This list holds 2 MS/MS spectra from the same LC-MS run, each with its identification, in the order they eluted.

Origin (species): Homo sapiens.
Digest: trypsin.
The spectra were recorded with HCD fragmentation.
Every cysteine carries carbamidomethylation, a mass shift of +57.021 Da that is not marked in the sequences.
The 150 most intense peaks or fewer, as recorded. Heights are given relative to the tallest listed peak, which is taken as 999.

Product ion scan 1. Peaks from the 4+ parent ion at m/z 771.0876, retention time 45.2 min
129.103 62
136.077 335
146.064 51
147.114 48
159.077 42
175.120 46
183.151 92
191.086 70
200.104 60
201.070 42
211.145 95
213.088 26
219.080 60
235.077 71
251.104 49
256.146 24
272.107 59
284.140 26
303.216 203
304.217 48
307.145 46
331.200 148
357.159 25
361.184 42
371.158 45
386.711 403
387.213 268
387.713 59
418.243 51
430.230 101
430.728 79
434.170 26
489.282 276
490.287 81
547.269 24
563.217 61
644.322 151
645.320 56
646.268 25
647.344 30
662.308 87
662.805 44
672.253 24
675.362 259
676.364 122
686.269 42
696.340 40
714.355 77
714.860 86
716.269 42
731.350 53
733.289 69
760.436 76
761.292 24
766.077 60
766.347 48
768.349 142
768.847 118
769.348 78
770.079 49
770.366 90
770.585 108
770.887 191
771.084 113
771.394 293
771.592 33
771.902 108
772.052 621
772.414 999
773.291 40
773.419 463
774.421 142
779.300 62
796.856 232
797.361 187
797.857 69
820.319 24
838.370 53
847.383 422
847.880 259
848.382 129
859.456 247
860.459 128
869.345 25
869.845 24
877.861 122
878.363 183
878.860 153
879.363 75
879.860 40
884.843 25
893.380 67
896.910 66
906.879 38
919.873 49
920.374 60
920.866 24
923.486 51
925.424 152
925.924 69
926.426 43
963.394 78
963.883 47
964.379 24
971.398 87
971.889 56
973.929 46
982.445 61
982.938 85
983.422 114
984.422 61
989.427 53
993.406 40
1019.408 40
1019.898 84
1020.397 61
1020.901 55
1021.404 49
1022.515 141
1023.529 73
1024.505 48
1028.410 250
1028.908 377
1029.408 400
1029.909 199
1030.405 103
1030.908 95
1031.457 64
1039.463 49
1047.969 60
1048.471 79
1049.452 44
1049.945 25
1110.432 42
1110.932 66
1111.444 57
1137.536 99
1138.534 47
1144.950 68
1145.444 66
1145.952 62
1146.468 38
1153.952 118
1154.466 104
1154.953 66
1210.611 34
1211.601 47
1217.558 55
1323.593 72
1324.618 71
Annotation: 147.114 y1 +K, 303.216 y2 +R, 418.243 y3 +D, 489.282 y4 +A, 675.362 y5 +W, 386.711 y6^2+ +P, 859.456 y7 +S, 430.230 y7^2+, 1022.515 y8 +Y, 1137.536 y9 +D, 1323.593 y11 +GE, 662.308 y11^2+, 768.349 y13^2+ +PD, 796.856 y14^2+ +G, 847.383 y15^2+ +T, 896.910 y16^2+ +V, 925.424 y17^2+ +G, 982.445 y18^2+ +N, 1047.969 y19^2+ +M, 129.103 y1-H2O, 838.370 y15-H2O^2+, 973.929 y18-NH3^2+, 1039.463 y19-NH3^2+, 146.064 a1, 159.077 int SA, 183.151 int PI-CO, 200.104 int AQ, 211.145 int PI, 213.088 int PD, 251.104 int YS, 256.146 int PW-CO, 284.140 int PW, 371.158 int TGPD, 136.077 Imm-Y, 304.217 y2 13C, 387.213 y6^2+ 13C, 387.713 y6^2+ 13C2, 430.728 y7^2+ 13C, 490.287 y4 13C, 662.805 y11^2+ 13C, 676.364 y5 13C, 768.847 y13^2+ 13C, 769.348 y13^2+ 13C2, 797.361 y14^2+ 13C, 797.857 y14^2+ 13C2, 847.880 y15^2+ 13C, 848.382 y15^2+ 13C2, 860.459 y7 13C, 925.924 y17^2+ 13C, 926.426 y17^2+ 13C2, 1048.471 y19^2+ 13C, 1138.534 y9 13C
Candidate: [Acetyl]-MSAQESTPIMNGVTGPDGEDYSPWADRK
Probability correct: 0.90
Elemental formula: C130H197N35O48S2
Matched intensity: 39%
Cleavages seen: 17 of 27
Protein match: BAR/IMD domain-containing adapter protein 2 (BAIAP2, Q9UQB8)
Location: 290-317
Residues the ladder does not order: M1-I9, P16-D17, G18-E19

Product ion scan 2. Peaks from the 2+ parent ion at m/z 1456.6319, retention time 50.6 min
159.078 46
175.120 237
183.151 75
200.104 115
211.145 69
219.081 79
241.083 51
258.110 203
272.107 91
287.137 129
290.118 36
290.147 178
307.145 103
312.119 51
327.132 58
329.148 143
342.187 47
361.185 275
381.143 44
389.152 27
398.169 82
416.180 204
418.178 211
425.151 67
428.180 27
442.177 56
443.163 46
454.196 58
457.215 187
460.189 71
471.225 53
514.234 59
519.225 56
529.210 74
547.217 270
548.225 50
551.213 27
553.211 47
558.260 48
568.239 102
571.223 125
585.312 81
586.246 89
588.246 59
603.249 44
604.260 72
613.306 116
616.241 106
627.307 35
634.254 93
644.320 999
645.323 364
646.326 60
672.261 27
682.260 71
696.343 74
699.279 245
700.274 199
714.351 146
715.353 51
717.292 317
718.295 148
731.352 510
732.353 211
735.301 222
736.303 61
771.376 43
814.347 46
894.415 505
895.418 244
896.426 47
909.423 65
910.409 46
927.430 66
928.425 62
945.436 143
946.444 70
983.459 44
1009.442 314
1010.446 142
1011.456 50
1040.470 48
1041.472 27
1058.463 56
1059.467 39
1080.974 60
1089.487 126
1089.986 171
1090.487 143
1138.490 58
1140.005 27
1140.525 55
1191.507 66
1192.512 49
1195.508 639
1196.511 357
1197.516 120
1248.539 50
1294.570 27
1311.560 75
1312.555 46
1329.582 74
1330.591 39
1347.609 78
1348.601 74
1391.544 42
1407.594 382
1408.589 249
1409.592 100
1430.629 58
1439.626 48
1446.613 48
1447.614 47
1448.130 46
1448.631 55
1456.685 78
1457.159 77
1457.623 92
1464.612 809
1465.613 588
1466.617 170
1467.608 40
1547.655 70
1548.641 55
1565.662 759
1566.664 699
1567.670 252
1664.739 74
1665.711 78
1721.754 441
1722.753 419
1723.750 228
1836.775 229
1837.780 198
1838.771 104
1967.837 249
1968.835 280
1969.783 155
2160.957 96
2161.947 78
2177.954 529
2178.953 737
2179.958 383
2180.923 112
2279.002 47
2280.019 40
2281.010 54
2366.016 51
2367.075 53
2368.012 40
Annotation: 175.120 y1 +R, 290.147 y2 +D, 361.185 y3 +A, 644.320 y5 +PW, 731.352 y6 +S, 894.415 y7 +Y, 1009.442 y8 +D, 1138.490 y9 +E, 1195.508 y10 +G, 1407.594 y12 +PD, 1464.612 y13 +G, 1565.662 y14 +T, 1664.739 y15 +V, 1721.754 y16 +G, 1836.775 y17 +N[Deamidated], 1967.837 y18 +M, 2177.954 y20 +PI, 1089.487 y20^2+, 2279.002 y21 +T, 1140.005 y21^2+, 219.081 b2 +MS, 290.118 b3 +A, 418.178 b4 +Q, 547.217 b5 +E, 634.254 b6 +S, 735.301 b7 +T, 945.436 b9 +PI, 1191.507 b11 +MN[Deamidated], 1248.539 b12 +G, 1347.609 b13 +V, 2366.016 b23, 1446.613 y13-H2O, 1547.655 y14-H2O, 2160.957 y20-NH3, 1080.974 y20-NH3^2+, 272.107 b3-H2O, 529.210 b5-H2O, 616.241 b6-H2O, 717.292 b7-H2O, 814.347 b8-H2O, 927.430 b9-H2O, 1058.463 b10-H2O, 1329.582 b13-H2O, 1430.629 b14-H2O, 519.225 a5, 159.078 int SA, 183.151 int PI-CO, 200.104 int AQ, 211.145 int PI, 258.110 int QE, 287.137 int SAQ, 327.132 int GPDG, 329.148 int AQE, 342.187 int PIM, 416.180 int SAQE, 457.215 int PIMN[Deamidated], 514.234 int PIMN[Deamidated]G, 613.306 int PIMN[Deamidated]GV, 548.225 b5 13C, 645.323 y5 13C, 646.326 y5 13C2, 718.295 b7-H2O 13C, 732.353 y6 13C, 736.303 b7 13C, 895.418 y7 13C, 896.426 y7 13C2, 928.425 b9-H2O 13C, 946.444 b9 13C, 1010.446 y8 13C, 1011.456 y8 13C2, 1059.467 b10-H2O 13C, 1089.986 y20^2+ 13C, 1090.487 y20^2+ 13C2, 1192.512 b11 13C, 1196.511 y10 13C, 1197.516 y10 13C2, 1330.591 b13-H2O 13C, 1348.601 b13 13C, 1408.589 y12 13C, 1409.592 y12 13C2, 1447.614 y13-H2O 13C, 1465.613 y13 13C, 1466.617 y13 13C2, 1467.608 y13 13C3, 1566.664 y14 13C, 1567.670 y14 13C2, 1722.753 y16 13C, 1723.750 y16 13C2, 1837.780 y17 13C, 1838.771 y17 13C2, 1968.835 y18 13C, 2161.947 y20-NH3 13C, 2178.953 y20 13C, 2179.958 y20 13C2, 2280.019 y21 13C, 2281.010 y21 13C2
Candidate: MSAQESTPIMN[Deamidated]GVTGPDGEDYSPWADR
Probability correct: 0.99
Elemental formula: C122H182N32O47S2
Matched intensity: 83%
Cleavages seen: 23 of 26
Protein match: BAR/IMD domain-containing adapter protein 2 (BAIAP2, Q9UQB8)
Location: 290-316
Residues the ladder does not order: M1-S2, P8-I9, P16-D17